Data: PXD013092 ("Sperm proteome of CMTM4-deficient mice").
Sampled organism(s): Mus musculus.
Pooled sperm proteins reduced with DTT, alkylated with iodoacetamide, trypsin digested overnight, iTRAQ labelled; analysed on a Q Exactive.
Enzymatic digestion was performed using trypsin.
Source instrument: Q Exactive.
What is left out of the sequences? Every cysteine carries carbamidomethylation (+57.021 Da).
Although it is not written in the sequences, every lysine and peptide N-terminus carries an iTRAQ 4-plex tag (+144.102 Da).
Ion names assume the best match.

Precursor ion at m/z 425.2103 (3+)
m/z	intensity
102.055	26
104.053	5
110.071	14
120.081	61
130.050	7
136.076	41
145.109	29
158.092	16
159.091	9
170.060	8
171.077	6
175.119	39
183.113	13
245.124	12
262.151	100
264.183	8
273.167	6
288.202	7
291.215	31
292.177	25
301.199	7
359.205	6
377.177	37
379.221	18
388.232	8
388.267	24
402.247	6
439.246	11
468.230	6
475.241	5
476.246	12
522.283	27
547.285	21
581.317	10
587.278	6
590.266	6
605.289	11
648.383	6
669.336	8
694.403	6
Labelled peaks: 175.12 (y1 +R), 262.15 (y2 +S), 377.18 (y3 +D), 476.25 (y4 +V), 605.29 (y5 +E), 292.18 (b1 +F), 439.25 (b2 +F), 669.34 (b4 +TE), 158.09 (y1-NH3), 245.12 (y2-NH3), 587.28 (y5-H2O), 522.28 (b3-H2O), 264.18 (a1), 102.06 (immonium E), 120.08 (immonium F), 145.11 (tag ion)
Peptide: FFTEEVDSR [99%]
PTMs: only the fixed ones | Theoretical neutral mass: 1272.6108 Da | Precursor error: -1.4 ppm | Explained intensity: 61% | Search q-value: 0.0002 | Protein: Complex I assembly factor ACAD9, mitochondrial (Acad9, Q8JZN5) | Residues: 81-89 | Organism: Mus musculus | Observed mass: 1272.609 Da | Residues whose order the peaks leave open: T3-E4